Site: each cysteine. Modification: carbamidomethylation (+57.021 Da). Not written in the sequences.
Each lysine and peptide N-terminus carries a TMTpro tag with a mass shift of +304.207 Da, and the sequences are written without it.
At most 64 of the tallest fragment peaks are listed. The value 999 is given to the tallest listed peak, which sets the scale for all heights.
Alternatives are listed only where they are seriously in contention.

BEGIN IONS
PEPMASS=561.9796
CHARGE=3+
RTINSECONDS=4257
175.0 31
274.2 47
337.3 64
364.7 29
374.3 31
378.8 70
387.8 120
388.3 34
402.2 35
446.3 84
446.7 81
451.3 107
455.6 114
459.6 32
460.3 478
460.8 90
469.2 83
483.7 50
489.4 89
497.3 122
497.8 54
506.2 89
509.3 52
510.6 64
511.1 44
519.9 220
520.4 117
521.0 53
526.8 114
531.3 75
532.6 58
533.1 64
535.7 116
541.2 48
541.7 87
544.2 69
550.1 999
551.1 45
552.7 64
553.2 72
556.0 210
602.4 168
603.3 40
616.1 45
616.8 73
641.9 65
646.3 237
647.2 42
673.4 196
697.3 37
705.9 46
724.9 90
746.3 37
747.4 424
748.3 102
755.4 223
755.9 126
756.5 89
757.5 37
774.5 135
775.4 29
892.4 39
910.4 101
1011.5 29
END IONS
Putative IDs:
#1 ALLATYTDEQVR (prob. 99%)
Modifications: only the fixed ones
Error: +0.3 ppm
Matched intensity: 55%
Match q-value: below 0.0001
Protein: Glycerol operon regulatory protein (KY5_1791, A0A291Q528)
Position in protein: 150-161
Species: Streptomyces formicae
Observed mass: 1682.917 Da
Residues whose order the peaks leave open: A1-L2
Peaks accounted for:
175.0,y1
274.2,y2
402.2,y3
531.3,y4
646.3,y5
747.4,y6
374.3,y6++
910.4,y7
455.6,y7++
1011.5,y8
506.2,y8++
541.7,y9++
489.4,b2
602.4,b3
673.4,b4
774.5,b5
387.8,b5++
469.2,b6++
519.9,b7++
641.9,b9++
705.9,b10++
755.4,b11++
892.4,y7-H2O
446.7,y7-H2O++
497.3,y8-H2O++
460.3,b6-H2O++
556.0,parent-H2O+++
603.3,b3 M+1
647.2,y5 M+1
748.3,y6 M+1
775.4,b5 M+1

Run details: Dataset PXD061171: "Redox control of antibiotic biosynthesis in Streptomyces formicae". Species of origin: Streptomyces formicae. Recorded for this sample: material: whole-cell biomass; medium: SFM agar; time: 5 days growth. The peptides come from proteins digested with trypsin. Instrument: Orbitrap Eclipse (fragmentation by CID). Fragment m/z values are accurate only to about 0.5.